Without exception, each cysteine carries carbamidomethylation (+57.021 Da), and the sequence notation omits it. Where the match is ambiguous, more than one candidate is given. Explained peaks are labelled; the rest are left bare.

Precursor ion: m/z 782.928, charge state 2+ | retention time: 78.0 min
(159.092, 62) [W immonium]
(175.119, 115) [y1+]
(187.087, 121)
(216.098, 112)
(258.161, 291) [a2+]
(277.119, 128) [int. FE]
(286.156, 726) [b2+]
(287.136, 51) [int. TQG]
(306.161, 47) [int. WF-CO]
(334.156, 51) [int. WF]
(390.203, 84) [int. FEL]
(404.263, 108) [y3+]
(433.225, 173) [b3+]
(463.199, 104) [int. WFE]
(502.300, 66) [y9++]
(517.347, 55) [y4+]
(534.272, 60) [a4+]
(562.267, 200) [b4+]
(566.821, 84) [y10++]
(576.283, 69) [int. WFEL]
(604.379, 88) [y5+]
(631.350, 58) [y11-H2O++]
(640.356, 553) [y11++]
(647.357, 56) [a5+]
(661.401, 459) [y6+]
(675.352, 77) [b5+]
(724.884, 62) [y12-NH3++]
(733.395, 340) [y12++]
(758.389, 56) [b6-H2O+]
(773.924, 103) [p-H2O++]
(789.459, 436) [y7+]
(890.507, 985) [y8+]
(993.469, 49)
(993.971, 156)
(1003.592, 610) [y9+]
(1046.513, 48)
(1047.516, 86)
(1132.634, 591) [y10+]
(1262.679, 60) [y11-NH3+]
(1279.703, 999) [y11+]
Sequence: VWFELTQGSITKR
Confidence in the match: near certain
Other candidates: -
Theoretical neutral mass: 1563.8409 Da; Matched intensity: 93%; Organism: Homo sapiens

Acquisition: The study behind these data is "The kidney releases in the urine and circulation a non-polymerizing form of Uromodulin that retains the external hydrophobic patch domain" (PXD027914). The specimen is from Homo sapiens. Recorded for this sample: method: Orbitrap Fusion Lumos, trypsin digest, EThcD. Peptides were generated by digestion with trypsin. Precursors were fragmented using HCD.